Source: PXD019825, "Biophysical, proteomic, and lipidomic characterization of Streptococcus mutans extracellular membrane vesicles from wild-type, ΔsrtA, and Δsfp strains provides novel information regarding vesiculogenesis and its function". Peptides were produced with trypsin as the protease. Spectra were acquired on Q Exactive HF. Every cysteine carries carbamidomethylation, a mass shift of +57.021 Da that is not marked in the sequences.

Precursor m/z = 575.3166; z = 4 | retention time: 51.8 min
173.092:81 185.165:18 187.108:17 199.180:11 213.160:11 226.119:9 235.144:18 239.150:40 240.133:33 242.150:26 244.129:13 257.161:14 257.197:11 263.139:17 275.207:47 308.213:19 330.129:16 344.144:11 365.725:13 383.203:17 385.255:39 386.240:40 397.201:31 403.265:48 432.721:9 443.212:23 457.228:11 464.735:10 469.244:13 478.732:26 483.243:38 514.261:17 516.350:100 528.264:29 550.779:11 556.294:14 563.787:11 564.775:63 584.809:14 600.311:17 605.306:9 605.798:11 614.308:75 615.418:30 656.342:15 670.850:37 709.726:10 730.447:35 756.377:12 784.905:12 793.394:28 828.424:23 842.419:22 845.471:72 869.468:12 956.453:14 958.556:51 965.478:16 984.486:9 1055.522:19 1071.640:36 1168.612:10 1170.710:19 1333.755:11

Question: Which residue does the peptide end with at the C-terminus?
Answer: K (lysine).

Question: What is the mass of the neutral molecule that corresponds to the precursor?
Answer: It is 2297.237 Da, since (m/z − 1.00728) × 4 gives that value.

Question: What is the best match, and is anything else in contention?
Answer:
1. TAADNKNIHYVIIDDVIQKK [firm]

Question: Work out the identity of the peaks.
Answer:
m/z 173.092: b2
m/z 185.165: internal VI-CO
m/z 213.160: internal VI
m/z 226.119: b3-H2O
m/z 235.144: internal YV-CO
m/z 242.150: internal IQ
m/z 244.129: b3
m/z 257.161: internal QK
m/z 257.197: y2-H2O
m/z 263.139: internal YV
m/z 275.207: y2
m/z 308.213: y5++
m/z 330.129: internal DDV
m/z 344.144: internal IDD
m/z 365.725: y6++
m/z 385.255: y3-H2O
m/z 386.240: y3-NH3
m/z 403.265: y3
m/z 443.212: internal IDDV
m/z 457.228: internal IIDD
m/z 483.243: b9++
m/z 516.350: y4
m/z 564.775: b10++
m/z 605.306: b11-H2O++
m/z 605.798: b11-NH3++
m/z 614.308: b11++
m/z 615.418: y5
m/z 670.850: b12++
m/z 730.447: y6
m/z 784.905: b14++
m/z 828.424: b8
m/z 842.419: b15++
m/z 845.471: y7
m/z 958.556: y8
m/z 965.478: b9
m/z 1071.640: y9
m/z 1170.710: y10

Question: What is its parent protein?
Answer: BMP family protein (lpp, Q4U3W7), residues 115 to 134.

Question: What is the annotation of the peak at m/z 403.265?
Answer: Ion: y3. m/z: 403.265. Corresponds to the last 3 residues (QKK), charge 1+.

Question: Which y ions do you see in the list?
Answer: y2, y3, y4, y5, y6, y7, y8, y9 and y10.

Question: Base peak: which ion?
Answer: Peak at m/z 516.350, assigned y4: the last 4 residues (IQKK), charge 1+.